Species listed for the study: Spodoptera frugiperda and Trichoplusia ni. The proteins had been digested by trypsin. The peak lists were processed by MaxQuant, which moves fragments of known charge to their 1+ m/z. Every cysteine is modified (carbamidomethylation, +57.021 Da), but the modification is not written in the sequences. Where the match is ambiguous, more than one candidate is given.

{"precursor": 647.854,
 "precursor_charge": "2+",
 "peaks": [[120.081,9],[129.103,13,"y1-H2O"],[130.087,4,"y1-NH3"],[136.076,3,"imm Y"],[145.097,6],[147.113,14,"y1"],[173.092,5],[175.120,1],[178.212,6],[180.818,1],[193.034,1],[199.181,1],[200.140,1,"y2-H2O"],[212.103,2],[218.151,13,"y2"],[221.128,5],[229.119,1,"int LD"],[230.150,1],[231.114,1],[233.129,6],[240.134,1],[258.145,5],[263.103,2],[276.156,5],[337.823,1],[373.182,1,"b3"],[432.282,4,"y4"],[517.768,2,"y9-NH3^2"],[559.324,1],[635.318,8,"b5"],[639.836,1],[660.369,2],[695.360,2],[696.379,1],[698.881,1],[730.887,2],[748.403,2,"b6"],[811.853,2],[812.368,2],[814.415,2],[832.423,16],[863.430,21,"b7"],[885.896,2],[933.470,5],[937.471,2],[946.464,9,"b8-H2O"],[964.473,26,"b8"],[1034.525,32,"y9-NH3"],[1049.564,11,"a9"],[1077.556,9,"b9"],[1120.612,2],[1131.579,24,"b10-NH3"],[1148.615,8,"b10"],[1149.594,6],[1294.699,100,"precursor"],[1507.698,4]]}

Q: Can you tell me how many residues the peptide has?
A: 11 residues.

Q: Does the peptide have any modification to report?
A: None.

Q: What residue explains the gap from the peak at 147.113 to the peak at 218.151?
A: A difference of 71.038 is observed; it matches alanine (A), residue mass 71.037.

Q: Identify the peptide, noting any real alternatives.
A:
* RSEYVLDTIAK (secure, 99%)

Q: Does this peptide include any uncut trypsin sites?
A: 1; cleavage was missed after R1.

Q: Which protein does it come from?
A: SFRICE_009902 (SFRICE_009902, A0A2H1V2W4, Spodoptera frugiperda), residues 439 to 449; the same sequence is also encoded elsewhere (other genes: 2).

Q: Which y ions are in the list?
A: y1, y2 and y4.

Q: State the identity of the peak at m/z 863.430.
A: For m/z 863.430, the assignment is b7: the first 7 residues (RSEYVLD), charge 1+.